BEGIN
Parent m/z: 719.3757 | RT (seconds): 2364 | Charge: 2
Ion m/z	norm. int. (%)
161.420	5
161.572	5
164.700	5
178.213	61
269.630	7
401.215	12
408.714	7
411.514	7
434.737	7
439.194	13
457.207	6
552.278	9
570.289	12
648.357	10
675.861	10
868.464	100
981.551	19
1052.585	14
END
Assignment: SPGGSALPK(+114.04)QPER - good, 90%
PTMs: a diglycine remnant of ubiquitin on K9
Formula: C60H100N20O21
Calculated mass: 1436.7372 Da
Precursor mass error: -0.2 ppm
Bonds covered: 5 of 12
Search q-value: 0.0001
Protein match: Transmembrane protein 127 (TMEM127, O75204)
Protein positions: 17-29
Species: Homo sapiens
Order taken from the database: P2-S5, P8-Q10, P11-R13
What each peak is: 401.215 y3+, 434.737 y6++, 439.194 b6-H2O+, 457.207 b6+, 552.278 b7-H2O+, 570.289 b7+, 675.861 y12++, 868.464 y6+, 981.551 y7+, 1052.585 y8+

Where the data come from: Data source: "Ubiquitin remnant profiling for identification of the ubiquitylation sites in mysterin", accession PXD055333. The sample under study is from Homo sapiens. Experimental condition: strain: HEK293T; material: cells; genotype: mysterin RZ finger mutant (H4509A) overexpression; extract: K-ε-GG ubiquitin remnant peptide enrichment. The enzyme used for digestion was trypsin. MS instrument: Orbitrap Fusion Lumos | fragmentation: HCD.